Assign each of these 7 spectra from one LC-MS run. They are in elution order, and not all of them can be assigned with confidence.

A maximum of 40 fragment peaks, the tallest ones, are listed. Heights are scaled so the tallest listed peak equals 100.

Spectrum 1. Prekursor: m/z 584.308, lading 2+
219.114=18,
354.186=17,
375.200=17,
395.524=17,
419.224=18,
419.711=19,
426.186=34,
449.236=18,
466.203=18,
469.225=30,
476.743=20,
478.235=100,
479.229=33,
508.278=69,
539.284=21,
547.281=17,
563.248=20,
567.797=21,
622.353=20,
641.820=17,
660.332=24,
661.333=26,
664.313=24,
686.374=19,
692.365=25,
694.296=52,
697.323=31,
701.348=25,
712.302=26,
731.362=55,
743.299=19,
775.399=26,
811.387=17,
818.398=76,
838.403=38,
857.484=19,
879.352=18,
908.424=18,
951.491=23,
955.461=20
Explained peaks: y3 375.200 | y6 660.332 | y7 731.362 | y8 818.398 | y9 955.461 | y9++ 478.235 | b5 508.278 | b7 692.365 | y9-H2O++ 469.225 | b8-H2O 775.399
Matches:
  LVHSAPSTMPK [99%]
PTMs: none
Chemical formula: C51H86N14O15S
Intensity explained: 39%

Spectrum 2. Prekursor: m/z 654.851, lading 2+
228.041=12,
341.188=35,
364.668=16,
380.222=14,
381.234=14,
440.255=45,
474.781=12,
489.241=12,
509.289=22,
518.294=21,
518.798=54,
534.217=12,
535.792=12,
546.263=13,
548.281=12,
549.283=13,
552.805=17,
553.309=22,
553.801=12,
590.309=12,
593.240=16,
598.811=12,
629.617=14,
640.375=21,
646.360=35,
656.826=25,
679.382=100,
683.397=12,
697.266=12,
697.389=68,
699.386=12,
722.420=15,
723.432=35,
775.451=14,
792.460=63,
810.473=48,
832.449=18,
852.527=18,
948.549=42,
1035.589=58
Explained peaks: y3 341.188 | y4 440.255 | y7 679.382 | y8 792.460 | y10 948.549 | y10++ 474.781 | y11 1035.589 | y11++ 518.294 | y11-H2O++ 509.289
Matches:
  LC(cam)SGVLGT(-h2o)VVHGK [40%]

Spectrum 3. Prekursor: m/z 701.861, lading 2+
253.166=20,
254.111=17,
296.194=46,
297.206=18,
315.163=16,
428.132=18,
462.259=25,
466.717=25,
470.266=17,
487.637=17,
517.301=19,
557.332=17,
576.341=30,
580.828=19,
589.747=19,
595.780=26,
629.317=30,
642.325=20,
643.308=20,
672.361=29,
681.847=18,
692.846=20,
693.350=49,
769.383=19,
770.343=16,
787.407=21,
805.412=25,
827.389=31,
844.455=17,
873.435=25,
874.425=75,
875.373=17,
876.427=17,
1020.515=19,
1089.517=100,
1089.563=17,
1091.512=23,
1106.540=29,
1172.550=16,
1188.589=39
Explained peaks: y4 462.259 | y7 787.407 | y8 874.425 | y10 1089.517 | y11 1188.589 | y5-H2O 557.332 | y6-H2O 672.361 | y7-H2O 769.383 | y12-H2O++ 642.325 | b3-H2O 296.194 | precursor-H2O++ 692.846 | precursor-NH3++ 693.350
Matches:
  TLVSQSN(-nh3)DLSSLR [35%]

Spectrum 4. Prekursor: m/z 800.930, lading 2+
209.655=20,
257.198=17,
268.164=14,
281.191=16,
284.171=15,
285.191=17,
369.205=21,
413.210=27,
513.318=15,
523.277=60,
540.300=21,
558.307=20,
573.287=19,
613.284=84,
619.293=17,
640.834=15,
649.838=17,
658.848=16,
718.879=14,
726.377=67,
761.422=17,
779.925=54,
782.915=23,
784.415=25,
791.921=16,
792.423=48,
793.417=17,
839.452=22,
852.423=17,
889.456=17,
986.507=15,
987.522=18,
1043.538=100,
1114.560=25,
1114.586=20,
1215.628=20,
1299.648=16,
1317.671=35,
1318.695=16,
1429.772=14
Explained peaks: y2 284.171 | y3 413.210 | y5 613.284 | y6 726.377 | y7 839.452 | y9 1043.538 | y10 1114.586 | y11 1215.628 | y12++ 658.848 | y13 1429.772 | b2 285.191 | y12-NH3 1299.648 | y12-H2O++ 649.838 | b2-NH3 268.164 | b13-H2O++ 718.879 | a2 257.198 | precursor-H2O++ 791.921 | precursor-NH3++ 792.423
Matches:
  K(carb)ITTAGFIIEAEHK [85%]
PTMs: carbamylation on K1
Chemical formula: C72H117N19O22
Intensity explained: 52%

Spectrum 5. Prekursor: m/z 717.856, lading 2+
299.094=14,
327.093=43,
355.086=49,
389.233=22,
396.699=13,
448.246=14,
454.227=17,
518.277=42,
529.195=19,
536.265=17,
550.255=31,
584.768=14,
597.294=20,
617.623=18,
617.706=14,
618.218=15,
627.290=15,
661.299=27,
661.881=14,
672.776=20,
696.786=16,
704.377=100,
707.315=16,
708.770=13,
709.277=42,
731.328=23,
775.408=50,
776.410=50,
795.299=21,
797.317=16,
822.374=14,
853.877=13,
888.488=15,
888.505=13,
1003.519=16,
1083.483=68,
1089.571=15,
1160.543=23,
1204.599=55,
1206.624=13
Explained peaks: y3 389.233 | y4 518.277 | y6 704.377 | y7 775.408 | y8 888.505 | y9 1003.519 | y11 1204.599 | b7 731.328 | b5-H2O 529.195 | y7 isotope 776.410
Matches:
  MVNSN(deam)LASVEELK [55%]
  MVN(deam)SNLASVEELK [45%]

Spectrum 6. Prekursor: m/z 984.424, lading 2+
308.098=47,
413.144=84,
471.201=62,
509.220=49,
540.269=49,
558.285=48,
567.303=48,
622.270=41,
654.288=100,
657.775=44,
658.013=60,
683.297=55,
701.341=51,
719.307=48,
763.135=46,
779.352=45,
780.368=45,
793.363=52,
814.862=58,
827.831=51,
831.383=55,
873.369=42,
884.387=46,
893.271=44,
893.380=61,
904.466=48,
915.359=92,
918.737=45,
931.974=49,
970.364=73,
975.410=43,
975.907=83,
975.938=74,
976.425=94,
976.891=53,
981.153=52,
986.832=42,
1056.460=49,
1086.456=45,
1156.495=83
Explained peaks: y3 413.144 | y5 654.288 | b8 915.359 | b11 1156.495 | b12++ 622.270 | b17-NH3++ 893.380 | precursor-NH3++ 975.907
Matches:
  QTMSHDSQAVASALQSC(cam)F [60%]

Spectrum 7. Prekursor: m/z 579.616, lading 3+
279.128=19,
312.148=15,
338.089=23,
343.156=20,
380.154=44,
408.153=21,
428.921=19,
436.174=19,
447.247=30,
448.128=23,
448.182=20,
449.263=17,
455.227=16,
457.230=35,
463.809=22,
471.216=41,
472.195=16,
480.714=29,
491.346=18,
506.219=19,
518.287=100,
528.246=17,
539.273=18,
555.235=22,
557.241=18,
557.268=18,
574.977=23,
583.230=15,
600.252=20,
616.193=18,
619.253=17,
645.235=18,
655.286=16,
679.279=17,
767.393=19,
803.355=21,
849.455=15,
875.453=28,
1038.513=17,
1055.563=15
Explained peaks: y5 447.247 | y6 518.287 | y9 875.453 | y10 1038.513 | b3 343.156 | b4 471.216 | b5 600.252 | b5-NH3 583.230 | int YN(-nh3)F 408.153
Matches:
  DINQEVYN(-nh3)FLATAGAK [40%]

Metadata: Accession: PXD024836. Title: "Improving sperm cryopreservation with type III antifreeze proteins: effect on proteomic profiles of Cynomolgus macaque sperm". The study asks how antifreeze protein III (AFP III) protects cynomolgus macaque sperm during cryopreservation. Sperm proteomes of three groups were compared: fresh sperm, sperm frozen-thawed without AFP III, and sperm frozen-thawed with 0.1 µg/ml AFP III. Proteins were cut into peptides with trypsin. MS used: timsTOF Pro.